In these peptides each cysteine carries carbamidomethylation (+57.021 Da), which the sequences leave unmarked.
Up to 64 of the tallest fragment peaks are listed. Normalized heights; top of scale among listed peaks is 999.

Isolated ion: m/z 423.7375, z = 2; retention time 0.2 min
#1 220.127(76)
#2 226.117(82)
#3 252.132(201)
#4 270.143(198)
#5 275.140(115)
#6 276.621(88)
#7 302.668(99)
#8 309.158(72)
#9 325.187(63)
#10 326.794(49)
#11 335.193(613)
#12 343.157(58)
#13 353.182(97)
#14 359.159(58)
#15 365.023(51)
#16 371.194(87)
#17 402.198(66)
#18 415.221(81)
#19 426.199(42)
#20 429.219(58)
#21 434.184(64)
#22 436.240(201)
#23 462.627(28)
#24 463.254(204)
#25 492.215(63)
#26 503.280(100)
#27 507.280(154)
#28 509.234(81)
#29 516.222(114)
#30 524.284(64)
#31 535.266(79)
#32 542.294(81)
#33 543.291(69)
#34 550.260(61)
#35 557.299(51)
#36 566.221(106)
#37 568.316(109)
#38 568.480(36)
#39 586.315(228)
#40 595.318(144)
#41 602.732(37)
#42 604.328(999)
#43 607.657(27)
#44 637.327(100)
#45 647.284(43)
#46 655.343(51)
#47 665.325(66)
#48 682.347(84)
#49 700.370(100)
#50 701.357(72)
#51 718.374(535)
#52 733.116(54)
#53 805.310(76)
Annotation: 226.117 [b2-NH3], 252.132 [int PAT-H2O], 270.143 [int PAT], 302.668 [y6(2+)], 335.193 [y3], 371.194 [int PATT], 415.221 [parent-NH3(2+)], 436.240 [y4], 507.280 [y5], 586.315 [y6-H2O], 595.318 [b6-H2O], 604.328 [y6], 682.347 [b7-H2O], 700.370 [b7], 701.357 [y7-NH3], 718.374 [y7]
Interpretation: KNPATTSK (high, 99%)
Modified residues: none | Theoretical neutral mass: 845.4607 Da | Mass error: -0.3 ppm | Backbone bonds with an ion: 6 of 7 | Protein: beta-N-acetylhexosaminidase (CCNA_02085, A0A0H3C9G9) | Protein positions: 232-239 | Taxon: Caulobacter vibrioides | Observed mass: 845.460 Da

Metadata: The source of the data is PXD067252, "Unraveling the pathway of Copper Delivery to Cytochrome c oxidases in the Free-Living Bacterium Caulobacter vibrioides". Sample: Caulobacter vibrioides NA1000. Recorded for this sample: strain: NA1000; material: whole cells. Peptides were generated by digestion with trypsin. The spectra were recorded on timsTOF Pro.